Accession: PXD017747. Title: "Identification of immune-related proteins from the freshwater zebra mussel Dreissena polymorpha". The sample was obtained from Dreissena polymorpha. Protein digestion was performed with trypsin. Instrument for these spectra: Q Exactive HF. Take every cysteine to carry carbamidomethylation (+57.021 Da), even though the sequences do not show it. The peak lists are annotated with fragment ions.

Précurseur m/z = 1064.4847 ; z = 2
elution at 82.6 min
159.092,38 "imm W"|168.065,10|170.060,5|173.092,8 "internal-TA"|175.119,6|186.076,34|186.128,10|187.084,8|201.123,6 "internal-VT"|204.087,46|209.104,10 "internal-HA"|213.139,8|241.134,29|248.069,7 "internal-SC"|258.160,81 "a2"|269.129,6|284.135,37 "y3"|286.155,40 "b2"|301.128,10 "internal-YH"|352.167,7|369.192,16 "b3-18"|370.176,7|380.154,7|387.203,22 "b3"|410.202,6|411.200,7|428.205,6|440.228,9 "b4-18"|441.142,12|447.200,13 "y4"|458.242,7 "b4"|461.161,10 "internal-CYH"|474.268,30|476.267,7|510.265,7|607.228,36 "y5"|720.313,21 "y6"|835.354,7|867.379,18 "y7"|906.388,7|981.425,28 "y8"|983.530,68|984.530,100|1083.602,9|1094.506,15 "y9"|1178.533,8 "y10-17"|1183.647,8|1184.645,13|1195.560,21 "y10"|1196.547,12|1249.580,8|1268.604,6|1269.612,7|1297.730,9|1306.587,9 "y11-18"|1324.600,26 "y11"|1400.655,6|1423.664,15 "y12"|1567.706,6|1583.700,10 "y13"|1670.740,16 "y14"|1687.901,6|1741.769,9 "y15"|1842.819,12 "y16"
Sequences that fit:
- WVTASCVETLNFLCYHAG (confidence 99%)
PTMs: only the fixed ones
Elemental formula: C95H138N24O28S2
Calculated mass: 2126.9554 Da
Precursor mass error: -0.3 ppm
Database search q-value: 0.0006
Protein's organism: Dreissena polymorpha
Neutral mass: 2126.955 Da